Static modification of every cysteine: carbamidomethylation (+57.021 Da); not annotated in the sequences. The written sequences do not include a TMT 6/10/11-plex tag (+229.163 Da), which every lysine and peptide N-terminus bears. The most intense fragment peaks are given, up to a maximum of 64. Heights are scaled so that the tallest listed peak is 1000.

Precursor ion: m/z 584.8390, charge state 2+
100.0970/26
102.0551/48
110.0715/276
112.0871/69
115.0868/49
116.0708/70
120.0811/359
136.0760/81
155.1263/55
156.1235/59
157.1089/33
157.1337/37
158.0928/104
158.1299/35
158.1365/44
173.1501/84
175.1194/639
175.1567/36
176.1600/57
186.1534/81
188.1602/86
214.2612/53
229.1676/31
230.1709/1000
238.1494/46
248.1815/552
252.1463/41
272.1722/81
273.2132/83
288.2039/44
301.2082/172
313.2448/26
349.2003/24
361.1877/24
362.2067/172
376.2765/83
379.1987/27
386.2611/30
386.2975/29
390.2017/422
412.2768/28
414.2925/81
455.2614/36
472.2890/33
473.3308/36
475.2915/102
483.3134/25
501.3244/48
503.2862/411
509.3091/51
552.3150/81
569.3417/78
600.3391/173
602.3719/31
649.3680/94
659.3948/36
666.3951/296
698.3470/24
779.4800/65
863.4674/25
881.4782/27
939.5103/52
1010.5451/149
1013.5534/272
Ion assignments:
112.0871,immonium R-NH3
157.1089,y1-H2O
158.0928,y1-NH3
175.1194,y1
230.1709,cleaved tag
288.2039,y2
362.2067,a1
379.1987,internal PPPS
390.2017,b1
455.2614,y4-NH3
472.2890,y4
475.2915,a2
503.2862,b2
552.3150,y5-NH3
569.3417,y5
600.3391,b3
649.3680,y6-NH3
666.3951,y6
779.4800,y7
863.4674,b6-H2O
881.4782,b6
Candidates:
- CLPPPSIR (99%)
Mods: only the fixed ones
Monoisotopic mass: 1167.6637 Da
Explained intensity: 52%
Bonds covered: 6 of 7
Neutral mass: 1167.663 Da
Stretches of unproven order: P5-S6

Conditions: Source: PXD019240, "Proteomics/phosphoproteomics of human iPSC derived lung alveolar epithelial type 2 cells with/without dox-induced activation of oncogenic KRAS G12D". The sample derives from Homo sapiens. The sample: strain: iPSC line with NKX2-1 GFP and SFTPC tdTomato reporters; material: iPSC-derived alveolar epithelial type 2 cells; genotype: doxycycline-inducible KRAS G12D in AAVS1; extract: whole proteome; tmt mix: doxycycline vs vehicle. Digest: trypsin. Recorded on Q Exactive HF-X. Fragments with a clear isotope pattern were recalculated as singly charged ions.